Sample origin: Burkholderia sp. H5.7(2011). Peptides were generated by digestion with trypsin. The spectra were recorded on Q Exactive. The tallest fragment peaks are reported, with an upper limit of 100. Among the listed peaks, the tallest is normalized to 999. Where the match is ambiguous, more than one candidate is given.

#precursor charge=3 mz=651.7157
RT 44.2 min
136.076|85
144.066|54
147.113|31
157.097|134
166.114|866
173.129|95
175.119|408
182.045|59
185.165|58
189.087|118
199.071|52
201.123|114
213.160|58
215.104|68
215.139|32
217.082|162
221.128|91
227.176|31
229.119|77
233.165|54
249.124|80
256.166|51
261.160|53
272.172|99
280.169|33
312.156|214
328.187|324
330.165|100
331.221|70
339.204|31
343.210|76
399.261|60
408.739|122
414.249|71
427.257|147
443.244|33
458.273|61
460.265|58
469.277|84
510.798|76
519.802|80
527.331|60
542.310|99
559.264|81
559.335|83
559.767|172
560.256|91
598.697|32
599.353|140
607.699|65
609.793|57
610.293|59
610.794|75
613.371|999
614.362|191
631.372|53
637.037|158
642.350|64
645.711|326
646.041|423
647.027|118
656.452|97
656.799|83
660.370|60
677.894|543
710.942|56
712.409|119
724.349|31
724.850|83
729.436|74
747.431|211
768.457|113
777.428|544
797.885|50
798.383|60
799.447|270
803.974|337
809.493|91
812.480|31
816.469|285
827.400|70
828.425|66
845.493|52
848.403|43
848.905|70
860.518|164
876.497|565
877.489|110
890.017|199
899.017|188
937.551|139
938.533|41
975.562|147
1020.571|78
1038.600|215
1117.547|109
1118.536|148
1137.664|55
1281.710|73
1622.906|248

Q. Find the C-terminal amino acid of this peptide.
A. Arginine [R].

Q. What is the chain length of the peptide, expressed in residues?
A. A total of 17 residues.

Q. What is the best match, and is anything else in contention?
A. DTLLRPLQTVSGIVERR - very strong

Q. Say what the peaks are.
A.
y1 +R: 175.119
y2 +R: 331.221
y2 2+: 166.114
y3 +E: 460.265
y4 +V: 559.335
y4 2+: 280.169
y6 +GI: 729.436
y7 +S: 816.469
y7 2+: 408.739
y8 2+ +V: 458.273
y12 2+: 677.894
y14 2+ +LR: 812.480
y16 3+ +TL: 613.371
b2 +DT: 217.082
b3 +L: 330.165
b4 +L: 443.244
b5 +R: 599.353
b7 +PL: 809.493
b8 +Q: 937.551
b8 2+: 469.277
b9 +T: 1038.600
b9 2+: 519.802
b10 +V: 1137.664
b12 +SG: 1281.710
b14 2+ +IV: 747.431
b15 +E: 1622.906
b16 2+ +R: 890.017
y4-NH3: 542.310
y6-NH3: 712.409
y7-NH3: 799.447
y14-NH3 2+: 803.974
y15-NH3 2+: 860.518
b2-H2O: 199.071
b3-H2O: 312.156
b9-H2O: 1020.571
b9-H2O 2+: 510.798
a2: 189.087
precursor-H2O 3+: 645.711
precursor-NH3 3+: 646.041
internal-TV-CO: 173.129
internal-IV-CO: 185.165
internal-TV: 201.123
internal-IV: 213.160
internal-TL: 215.139
internal-LL: 227.176
internal-VE: 229.119
internal-PLQ: 339.204